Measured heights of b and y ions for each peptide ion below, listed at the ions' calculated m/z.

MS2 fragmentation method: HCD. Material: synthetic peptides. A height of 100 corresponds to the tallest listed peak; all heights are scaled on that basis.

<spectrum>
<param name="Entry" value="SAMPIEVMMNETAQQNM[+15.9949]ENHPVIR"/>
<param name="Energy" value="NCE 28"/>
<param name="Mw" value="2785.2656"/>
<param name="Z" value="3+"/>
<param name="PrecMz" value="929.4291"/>
<peak_mz>159.076 175.119 288.203 290.117 387.170 484.324 500.254 563.277 621.383 627.306 629.296 691.336 726.854 728.365 735.426 777.378 841.899 859.405 864.469 898.921 964.441 1011.504 1029.961 1079.495 1125.547 1144.017 1200.559 1249.085 1253.606 1381.664 1452.701</peak_mz>
<int>36 37 16 21 16 100 6 7 22 6 12 7 10 9 12 19 15 5 7 36 42 7 49 37 11 47 12 39 13 7 7</int>
<label>"b2" "y1" "y2" "b3" "b4" "y4" "b5" "y9(2+)" "y5" "y10(2+)" "b6" "y11(2+)" "y12(2+)" "b7" "y6" "y13(2+)" "y14(2+)" "b8" "y7" "y15(2+)" "y16(2+)" "y8" "y17(2+)" "y18(2+)" "y9" "y19(2+)" "y20(2+)" "y21(2+)" "y10" "y11" "y12"</label>
</spectrum>

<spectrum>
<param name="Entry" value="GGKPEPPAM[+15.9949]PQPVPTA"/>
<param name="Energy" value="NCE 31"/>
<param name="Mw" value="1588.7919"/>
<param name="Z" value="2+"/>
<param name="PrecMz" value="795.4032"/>
<peak_mz>191.103 243.145 288.155 340.198 367.695 387.224 441.213 469.241 484.277 489.739 553.769 566.293 602.295 651.829 663.346 700.356 709.388 734.383 750.879 881.419 978.471 1024.513 1106.530 1121.566 1203.583 1302.651</peak_mz>
<int>12 3 100 3 1 1 5 12 7 2 9 3 4 8 1 1 4 6 1 24 2 1 16 6 1 32</int>
<label>"y2" "b3" "y3" "b4" "b8(2+)" "y4" "b9(2+)" "b5" "y5" "b10(2+)" "b11(2+)" "b6" "b12(2+)" "b13(2+)" "b7" "b14(2+)" "y7" "b8" "b15(2+)" "b9" "b10" "y10" "b11" "y11" "b12" "b13"</label>
</spectrum>

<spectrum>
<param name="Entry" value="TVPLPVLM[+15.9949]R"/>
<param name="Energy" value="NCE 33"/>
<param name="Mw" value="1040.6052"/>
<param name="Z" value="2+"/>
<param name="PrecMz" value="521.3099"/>
<peak_mz>175.119 201.123 298.176 316.183 372.725 411.260 421.252 435.238 534.307 631.360 744.444 841.496</peak_mz>
<int>6 16 2 51 3 1 14 5 3 100 4 36</int>
<label>"y1" "b2" "b3" "y5(2+)" "y6(2+)" "b4" "y7(2+)" "y3" "y4" "y5" "y6" "y7"</label>
</spectrum>

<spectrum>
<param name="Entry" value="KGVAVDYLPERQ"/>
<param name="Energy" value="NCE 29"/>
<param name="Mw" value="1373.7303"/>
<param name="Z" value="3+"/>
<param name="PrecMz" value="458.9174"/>
<peak_mz>147.076 265.140 285.192 285.666 303.178 321.682 356.229 367.198 432.220 455.298 529.273 570.325 614.838 642.357 733.388 805.420 846.472</peak_mz>
<int>1 30 1 1 3 2 2 1 5 5 100 22 1 3 42 1 4</int>
<label>"y1" "y4(2+)" "b3" "b6(2+)" "y2" "y5(2+)" "b4" "b7(2+)" "y3" "b5" "y4" "b6" "b11(2+)" "y5" "b7" "y6" "b8"</label>
</spectrum>

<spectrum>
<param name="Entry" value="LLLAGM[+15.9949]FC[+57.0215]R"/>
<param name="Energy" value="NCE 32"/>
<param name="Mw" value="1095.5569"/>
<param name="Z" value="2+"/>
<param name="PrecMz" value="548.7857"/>
<peak_mz>175.119 227.175 315.130 335.150 340.259 343.641 379.160 411.297 435.702 482.218 492.244 629.253 686.275 757.312 870.396 983.480</peak_mz>
<int>6 100 1 4 15 3 4 2 14 9 2 5 62 80 74 7</int>
<label>"y1" "b2" "y4(2+)" "y2" "b3" "y5(2+)" "y6(2+)" "b4" "y7(2+)" "y3" "y8(2+)" "y4" "y5" "y6" "y7" "y8"</label>
</spectrum>

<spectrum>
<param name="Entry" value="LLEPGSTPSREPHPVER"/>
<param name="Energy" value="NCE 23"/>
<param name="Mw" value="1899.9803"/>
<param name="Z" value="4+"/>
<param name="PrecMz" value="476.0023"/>
<peak_mz>175.119 227.175 250.645 356.218 367.701 401.879 435.562 464.572 483.580 500.283 515.930 558.945 584.304 596.639 597.324 602.315 652.839 696.355 724.866 773.392</peak_mz>
<int>1 24 4 7 11 2 2 1 7 9 100 21 1 7 2 6 2 3 4 5</int>
<label>"y1" "b2" "y4(2+)" "b3" "y6(2+)" "y10(3+)" "y11(3+)" "y12(3+)" "y13(3+)" "y4" "y14(3+)" "y15(3+)" "b11(2+)" "y16(3+)" "b6" "y10(2+)" "y11(2+)" "y12(2+)" "y13(2+)" "y14(2+)"</label>
</spectrum>

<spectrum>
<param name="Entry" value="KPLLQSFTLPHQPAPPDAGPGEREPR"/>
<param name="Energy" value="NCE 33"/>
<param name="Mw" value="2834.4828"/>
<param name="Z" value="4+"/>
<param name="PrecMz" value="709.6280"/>
<peak_mz>175.119 226.155 272.172 339.239 426.546 452.323 484.749 542.263 590.789 603.299 631.866 639.315 674.834 686.358 695.896 723.360 787.390 795.396 855.919 903.137 904.445 915.530 934.507 968.491 1028.614 1083.518 1125.667 1128.561</peak_mz>
<int>16 7 28 4 5 3 40 5 5 8 14 26 6 2 17 100 7 3 5 3 14 4 5 5 11 4 3 4</int>
<label>"y1" "b2" "y2" "b3" "y12(3+)" "b4" "y9(2+)" "y10(2+)" "y11(2+)" "y17(3+)" "b11(2+)" "y12(2+)" "y13(2+)" "y5" "b12(2+)" "y14(2+)" "y15(2+)" "y22(3+)" "y16(2+)" "y25(3+)" "y17(2+)" "b8" "b17(2+)" "y9" "b9" "y10" "b10" "y21(2+)"</label>
</spectrum>

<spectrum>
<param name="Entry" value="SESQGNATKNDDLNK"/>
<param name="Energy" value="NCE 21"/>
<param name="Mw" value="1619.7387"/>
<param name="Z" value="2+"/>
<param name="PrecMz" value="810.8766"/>
<peak_mz>147.113 261.156 374.240 489.267 674.274 702.839 718.337 737.824 947.479 1132.487 1189.581 1247.513 1360.598</peak_mz>
<int>7 10 38 11 11 100 14 14 11 10 12 30 9</int>
<label>"y1" "y2" "y3" "y4" "b7" "y13(2+)" "y6" "b14(2+)" "y8" "b11" "y11" "b12" "b13"</label>
</spectrum>

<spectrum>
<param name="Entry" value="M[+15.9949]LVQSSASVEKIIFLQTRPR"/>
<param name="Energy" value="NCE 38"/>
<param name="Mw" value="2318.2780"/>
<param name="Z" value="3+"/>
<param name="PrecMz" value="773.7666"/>
<peak_mz>175.119 261.127 272.172 360.195 428.273 488.254 515.811 529.320 572.353 636.401 657.379 700.922 750.456 770.463 793.972 829.491 873.007 916.523 917.532 919.455 980.552 1030.087 1086.629 1143.700 1176.593 1271.795 1400.837</peak_mz>
<int>24 100 31 100 5 2 4 6 4 31 9 14 12 7 19 16 40 89 55 11 91 62 6 14 8 6 7</int>
<label>"y1" "b2" "y2" "b3" "y3" "b4" "y8(2+)" "y4" "y9(2+)" "y10(2+)" "y5" "y11(2+)" "y12(2+)" "y6" "y13(2+)" "y14(2+)" "y15(2+)" "y16(2+)" "y7" "b9" "y17(2+)" "y18(2+)" "y19(2+)" "y9" "b11" "y10" "y11"</label>
</spectrum>

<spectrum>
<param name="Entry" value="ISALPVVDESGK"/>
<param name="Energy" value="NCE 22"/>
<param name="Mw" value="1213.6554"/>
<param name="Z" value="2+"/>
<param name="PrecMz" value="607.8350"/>
<peak_mz>147.113 201.123 204.134 272.160 291.166 385.245 415.716 420.209 472.258 482.297 507.777 535.236 551.293 581.366 634.304 680.434 733.373 795.461 830.425 924.504 943.509 1011.536 1014.547 1101.579</peak_mz>
<int>1 10 1 36 1 35 12 1 4 1 1 2 1 1 2 1 2 1 100 1 5 1 10 5</int>
<label>"y1" "b2" "y2" "b3" "y3" "b4" "y8(2+)" "y4" "y9(2+)" "b5" "y10(2+)" "y5" "y11(2+)" "b6" "y6" "b7" "y7" "b8" "y8" "b9" "y9" "b10" "y10" "y11"</label>
</spectrum>

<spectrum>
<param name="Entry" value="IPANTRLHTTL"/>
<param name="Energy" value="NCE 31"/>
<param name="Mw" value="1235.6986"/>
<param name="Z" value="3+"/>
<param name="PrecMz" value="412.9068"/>
<peak_mz>132.102 233.150 396.224 497.272 513.788 553.309 562.315 653.373 841.489 955.532 1026.569</peak_mz>
<int>73 72 69 25 30 69 78 50 26 100 79</int>
<label>"y1" "y2" "b4" "b5" "y9(2+)" "b10(2+)" "y10(2+)" "b6" "y7" "y8" "y9"</label>
</spectrum>

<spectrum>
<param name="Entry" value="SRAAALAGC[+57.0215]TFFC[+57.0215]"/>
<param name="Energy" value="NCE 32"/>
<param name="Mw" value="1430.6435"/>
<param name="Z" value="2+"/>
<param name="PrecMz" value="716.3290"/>
<peak_mz>179.048 244.140 321.190 326.117 349.701 386.215 429.716 457.252 473.185 480.240 570.336 574.233 641.373 698.394 858.425 959.473 1106.541 1253.609</peak_mz>
<int>100 3 4 69 7 6 1 10 4 1 24 1 26 16 14 29 58 21</int>
<label>"y1" "b2" "b7(2+)" "y2" "b8(2+)" "b4" "b9(2+)" "b5" "y3" "b10(2+)" "b6" "y4" "b7" "b8" "b9" "b10" "b11" "b12"</label>
</spectrum>